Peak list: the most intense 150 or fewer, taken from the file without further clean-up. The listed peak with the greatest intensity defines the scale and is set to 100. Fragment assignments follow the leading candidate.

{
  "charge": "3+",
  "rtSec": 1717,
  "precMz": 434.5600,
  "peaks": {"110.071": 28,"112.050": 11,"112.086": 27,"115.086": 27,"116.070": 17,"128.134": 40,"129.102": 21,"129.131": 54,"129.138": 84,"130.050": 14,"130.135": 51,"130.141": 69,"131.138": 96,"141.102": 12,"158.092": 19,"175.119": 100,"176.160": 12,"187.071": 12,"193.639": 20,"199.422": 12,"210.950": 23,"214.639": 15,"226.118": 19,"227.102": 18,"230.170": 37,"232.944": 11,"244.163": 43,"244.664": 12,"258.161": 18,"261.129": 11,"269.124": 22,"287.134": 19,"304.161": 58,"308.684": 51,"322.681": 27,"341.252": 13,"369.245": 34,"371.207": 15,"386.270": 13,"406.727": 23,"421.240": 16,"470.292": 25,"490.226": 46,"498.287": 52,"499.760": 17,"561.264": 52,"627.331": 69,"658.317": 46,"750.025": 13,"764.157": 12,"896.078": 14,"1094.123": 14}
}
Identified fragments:
175.119 → y1 +R
304.161 → y2 +E
490.226 → y4 +GE
561.264 → y5 +A
658.317 → y6 +P
386.270 → b1 +[+229.1629]-R
193.639 → b1 2+
258.161 → b2 2+ +E
322.681 → b3 2+ +E
371.207 → b4 2+ +P
406.727 → b5 2+ +A
499.760 → b7 2+ +GE
158.092 → y1-NH3
287.134 → y2-NH3
498.287 → b2-NH3
627.331 → b3-NH3
187.071 → int(GE)
226.118 → int(PAG)
227.102 → int(EP)
112.086 → Imm-R-NH3
230.170 → tag ion
128.134 → reporter
129.131 → reporter
129.138 → reporter
130.135 → reporter
130.141 → reporter
131.138 → reporter
First choice: [+229.1629]-REEPAGEER
Conf.: 99%
Elemental formula: C50[13C]4H89N16[15N]O20 | Precursor mass error: +0.6 ppm | Cleavages seen: 7 of 8 | From protein: Leucine-rich repeat and calponin homology domain-containing protein 4 (LRCH4, O75427) | Residues whose order the peaks leave open: G6-E7

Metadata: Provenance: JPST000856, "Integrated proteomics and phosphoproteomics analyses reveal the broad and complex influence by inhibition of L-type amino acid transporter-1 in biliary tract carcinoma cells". The origin of the sample is Homo sapiens. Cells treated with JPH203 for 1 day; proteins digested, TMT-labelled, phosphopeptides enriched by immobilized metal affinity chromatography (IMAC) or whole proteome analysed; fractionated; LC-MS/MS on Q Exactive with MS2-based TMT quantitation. Experimental condition: strain: KKU-100; material: biliary tract cancer cells; extract: whole proteome. Proteolysis was carried out with trypsin. Measurements were performed with Q Exactive as the instrument.